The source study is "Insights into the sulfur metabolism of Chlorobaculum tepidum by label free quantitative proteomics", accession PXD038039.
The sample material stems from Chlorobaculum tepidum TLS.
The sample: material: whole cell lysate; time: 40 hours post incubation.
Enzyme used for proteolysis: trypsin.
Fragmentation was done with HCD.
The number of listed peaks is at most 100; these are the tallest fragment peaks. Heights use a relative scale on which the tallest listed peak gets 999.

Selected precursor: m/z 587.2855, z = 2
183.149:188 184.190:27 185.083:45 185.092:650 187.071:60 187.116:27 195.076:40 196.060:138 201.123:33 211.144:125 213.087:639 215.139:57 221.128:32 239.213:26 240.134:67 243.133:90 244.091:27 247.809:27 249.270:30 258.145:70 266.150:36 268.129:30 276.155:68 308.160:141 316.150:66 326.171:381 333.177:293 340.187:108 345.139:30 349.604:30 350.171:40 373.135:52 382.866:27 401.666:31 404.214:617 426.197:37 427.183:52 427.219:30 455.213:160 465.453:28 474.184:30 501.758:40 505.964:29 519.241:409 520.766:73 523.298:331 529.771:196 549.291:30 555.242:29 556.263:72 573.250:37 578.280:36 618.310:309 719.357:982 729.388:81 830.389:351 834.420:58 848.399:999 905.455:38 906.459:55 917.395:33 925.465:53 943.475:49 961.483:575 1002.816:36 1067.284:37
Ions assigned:
276.155  y2 +EK
333.177  y3 +G
404.214  y4 +A
519.241  y5 +D
618.310  y6 +V
719.357  y7 +T
848.399  y8 +E
961.483  y9 +L
529.771  y10++ +P
213.087  b2 +DP
326.171  b3 +L
455.213  b4 +E
556.263  b5 +T
258.145  y2-H2O
316.150  y3-NH3
830.389  y8-H2O
943.475  y9-H2O
520.766  y10-H2O++
195.076  b2-H2O
308.160  b3-H2O
185.092  a2
427.219  a4
578.280  p-H2O++
183.149  internal PL-CO
187.071  internal DA
201.123  internal TV
211.144  internal PL
215.139  internal LE-CO
243.133  internal LE
244.091  internal DAG
340.187  internal PLE
373.135  internal DAGE
Best candidate: DPLETVDAGEK - confident, 99%
Molecular formula: C49H80N12O21
Error: +0.3 ppm
Explained intensity: 83%
Bond coverage: 9 of 10
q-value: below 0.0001
Protein match: Magnesium-chelatase 38 kDa subunit (bchI, Q93SW1)
Location: 366-376
Protein's organism: Chlorobaculum tepidum
Neutral mass: 1172.556 Da